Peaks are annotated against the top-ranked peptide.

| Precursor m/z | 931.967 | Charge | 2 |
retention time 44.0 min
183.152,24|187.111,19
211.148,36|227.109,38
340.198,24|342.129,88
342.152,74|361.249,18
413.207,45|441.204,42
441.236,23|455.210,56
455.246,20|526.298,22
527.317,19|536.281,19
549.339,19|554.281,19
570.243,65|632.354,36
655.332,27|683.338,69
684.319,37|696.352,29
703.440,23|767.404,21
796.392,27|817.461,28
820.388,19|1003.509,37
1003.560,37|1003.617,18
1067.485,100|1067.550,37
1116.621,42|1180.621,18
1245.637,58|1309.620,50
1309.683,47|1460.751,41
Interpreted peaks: a2 183.152, b2 211.148, b3 340.198, int(PED) 342.129, y3 361.249, int(PEDV) 441.204, y8(2+) 441.236, b4 455.210, a5 526.298, b5-H2O 536.281, y5 549.339, b5 554.281, int(PEDVE) 570.243, y11(2+) 655.332, b6 683.338, y6 696.352, y7 767.404, b7 796.392, y8-CH4SO 817.461, y9 1067.550, y10-CH4SO 1116.621, y10 1180.621, y11 1309.620
Candidate: LPEDVEIWNAM(+15.99)STLTK
Certainty: very strong
Modified residues: oxidation on M11 | Calculated monoisotopic mass: 1861.9132 Da | Explained intensity: 55% | Backbone bonds with an ion: 11 of 15 | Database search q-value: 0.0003 | Stretches of unproven order: L1-P2, S12-T13, L14-K16

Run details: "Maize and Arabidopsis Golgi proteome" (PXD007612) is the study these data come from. The study covers Arabidopsis thaliana and Zea mays. Proteolysis: trypsin. These spectra were measured on TripleTOF 5600.